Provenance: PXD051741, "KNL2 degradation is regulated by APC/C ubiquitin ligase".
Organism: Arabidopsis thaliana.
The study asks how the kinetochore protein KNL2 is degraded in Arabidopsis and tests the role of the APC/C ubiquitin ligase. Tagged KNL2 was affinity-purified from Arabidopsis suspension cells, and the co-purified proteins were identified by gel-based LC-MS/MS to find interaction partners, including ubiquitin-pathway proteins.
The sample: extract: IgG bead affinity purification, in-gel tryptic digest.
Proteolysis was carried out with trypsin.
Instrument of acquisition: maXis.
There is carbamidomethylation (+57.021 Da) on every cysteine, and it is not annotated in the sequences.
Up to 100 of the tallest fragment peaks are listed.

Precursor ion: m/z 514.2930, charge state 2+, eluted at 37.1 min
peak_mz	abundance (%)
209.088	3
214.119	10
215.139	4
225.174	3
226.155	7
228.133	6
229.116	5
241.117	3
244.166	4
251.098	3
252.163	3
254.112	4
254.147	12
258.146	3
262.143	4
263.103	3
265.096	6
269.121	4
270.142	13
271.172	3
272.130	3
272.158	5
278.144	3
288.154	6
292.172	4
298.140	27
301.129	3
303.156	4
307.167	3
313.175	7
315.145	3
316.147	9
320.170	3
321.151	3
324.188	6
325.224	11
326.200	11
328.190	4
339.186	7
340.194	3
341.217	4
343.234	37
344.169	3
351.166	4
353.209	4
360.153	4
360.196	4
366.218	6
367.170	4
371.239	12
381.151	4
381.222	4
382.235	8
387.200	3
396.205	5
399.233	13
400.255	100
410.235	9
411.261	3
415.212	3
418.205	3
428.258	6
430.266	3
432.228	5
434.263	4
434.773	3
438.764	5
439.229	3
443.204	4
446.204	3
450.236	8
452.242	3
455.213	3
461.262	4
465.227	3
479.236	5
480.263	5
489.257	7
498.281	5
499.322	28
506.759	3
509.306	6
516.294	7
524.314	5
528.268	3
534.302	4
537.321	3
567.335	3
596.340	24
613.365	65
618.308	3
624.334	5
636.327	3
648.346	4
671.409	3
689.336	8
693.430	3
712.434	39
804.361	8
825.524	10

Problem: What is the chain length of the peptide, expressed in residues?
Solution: Length: 10 residues.

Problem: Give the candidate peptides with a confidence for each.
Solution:
1) DSLVNVGPVK [0.99]

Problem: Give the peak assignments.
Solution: 214.119 -> internal-VN, 254.147 -> internal-VGP, 288.154 -> a3, 298.140 -> b3-H2O, 316.147 -> b3, 325.224 -> y3-H2O, 343.234 -> y3, 400.255 -> y4, 499.322 -> y5, 596.340 -> y6-NH3, 613.365 -> y6, 712.434 -> y7, 825.524 -> y8

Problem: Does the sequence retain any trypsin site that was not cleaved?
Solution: Missed cleavages: none.

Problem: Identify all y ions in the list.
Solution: y3, y4, y5, y6, y7 and y8.

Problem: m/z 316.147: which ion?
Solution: m/z 316.147 is labelled b3, which refers to the first 3 residues (DSL), charge 1+.